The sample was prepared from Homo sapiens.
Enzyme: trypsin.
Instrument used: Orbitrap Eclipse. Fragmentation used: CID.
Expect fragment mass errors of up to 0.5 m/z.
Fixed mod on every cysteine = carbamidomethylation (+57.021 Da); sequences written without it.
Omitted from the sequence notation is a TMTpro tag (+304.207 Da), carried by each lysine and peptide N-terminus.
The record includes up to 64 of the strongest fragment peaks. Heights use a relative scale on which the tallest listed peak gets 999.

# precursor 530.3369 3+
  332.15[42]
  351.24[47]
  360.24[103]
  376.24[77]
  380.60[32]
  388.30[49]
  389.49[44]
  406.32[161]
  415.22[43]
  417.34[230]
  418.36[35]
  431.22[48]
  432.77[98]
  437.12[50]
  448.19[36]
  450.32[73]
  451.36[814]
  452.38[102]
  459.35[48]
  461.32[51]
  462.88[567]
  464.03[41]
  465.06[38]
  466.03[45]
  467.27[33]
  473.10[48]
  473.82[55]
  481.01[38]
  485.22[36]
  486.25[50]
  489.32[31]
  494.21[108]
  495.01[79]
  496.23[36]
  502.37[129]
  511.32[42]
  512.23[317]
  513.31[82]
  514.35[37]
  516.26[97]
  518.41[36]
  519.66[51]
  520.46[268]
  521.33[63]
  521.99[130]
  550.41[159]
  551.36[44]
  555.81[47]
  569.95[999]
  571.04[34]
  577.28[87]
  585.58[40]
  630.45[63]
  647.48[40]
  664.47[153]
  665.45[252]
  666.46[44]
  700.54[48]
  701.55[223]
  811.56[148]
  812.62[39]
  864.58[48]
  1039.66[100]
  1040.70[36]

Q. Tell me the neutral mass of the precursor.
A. 1587.989 Da, from (m/z − 1.00728) × 3.

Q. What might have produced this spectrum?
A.
  FVIFLDVK (99%)

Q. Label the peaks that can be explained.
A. 406.32: b4^2, 451.36: y1, 462.88: b5^2, 550.41: y2, 664.47: b3, 665.45: y3, 666.46: y3+i, 811.56: b4, 812.62: b4+i, 1039.66: b6, 1040.70: b6+i

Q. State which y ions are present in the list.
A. y1, y2 and y3.

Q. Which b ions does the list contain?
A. b3, b4, b5 and b6.

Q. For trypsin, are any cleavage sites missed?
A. Missed cleavages: none.